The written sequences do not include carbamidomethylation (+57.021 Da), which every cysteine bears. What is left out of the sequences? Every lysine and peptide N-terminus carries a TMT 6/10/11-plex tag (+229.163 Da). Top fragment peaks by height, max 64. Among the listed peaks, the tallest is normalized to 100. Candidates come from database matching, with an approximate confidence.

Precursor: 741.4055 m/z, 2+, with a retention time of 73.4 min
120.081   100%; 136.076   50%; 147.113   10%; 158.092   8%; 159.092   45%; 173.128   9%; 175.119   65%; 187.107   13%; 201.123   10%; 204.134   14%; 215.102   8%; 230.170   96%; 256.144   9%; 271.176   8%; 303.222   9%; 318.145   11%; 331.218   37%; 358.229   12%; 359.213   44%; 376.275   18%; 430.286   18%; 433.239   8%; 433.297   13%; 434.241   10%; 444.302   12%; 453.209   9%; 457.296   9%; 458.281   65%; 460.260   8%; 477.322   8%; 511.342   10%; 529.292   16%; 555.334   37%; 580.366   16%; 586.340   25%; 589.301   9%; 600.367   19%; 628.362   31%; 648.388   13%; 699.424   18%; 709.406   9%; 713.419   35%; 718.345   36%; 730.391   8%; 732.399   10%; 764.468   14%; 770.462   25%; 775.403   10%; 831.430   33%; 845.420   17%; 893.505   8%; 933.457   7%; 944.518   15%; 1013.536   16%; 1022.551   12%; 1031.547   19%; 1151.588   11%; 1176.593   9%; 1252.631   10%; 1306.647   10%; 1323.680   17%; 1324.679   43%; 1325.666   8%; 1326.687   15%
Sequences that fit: {"TEEELLSYIR": "confident, 99%"}
Modified residues: only the fixed ones
Error: -0.8 ppm
Explained intensity: 37%
Source protein: Treslin (TICRR, Q7Z2Z1)
Residues: 637-646
Order not shown by the fragments: Y8-I9
Fragment matches: 230.170 [cleaved tag], 175.119 [y1+], 136.076 [imm Y], 331.218 [b1+], 718.345 [b4+], 831.430 [b5+], 1031.547 [b7+], 1013.536 [b7-H2O+], 944.518 [b6+], 764.468 [y6+], 1022.551 [y8+], 1151.588 [y9+], 732.399 [p-H2O++], 434.241 [y3-NH3+], 1176.593 [b8-H2O+], 589.301 [b3+], 303.222 [a1+], 158.092 [y1-NH3+], 271.176 [y2-NH3+], 460.260 [b2+], 893.505 [y7+]

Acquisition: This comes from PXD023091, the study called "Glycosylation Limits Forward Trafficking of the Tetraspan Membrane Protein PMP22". The biological source of the sample is Homo sapiens. Experimental condition: strain: HEK293; material: cell lysate; treatment: anti-myc co-immunoprecipitation (PMP22 bait); extract: anti-myc immunoprecipitate; method: TMT 6-plex, MudPIT LC-MS/MS. Proteins were digested with trypsin. Fragmentation | HCD.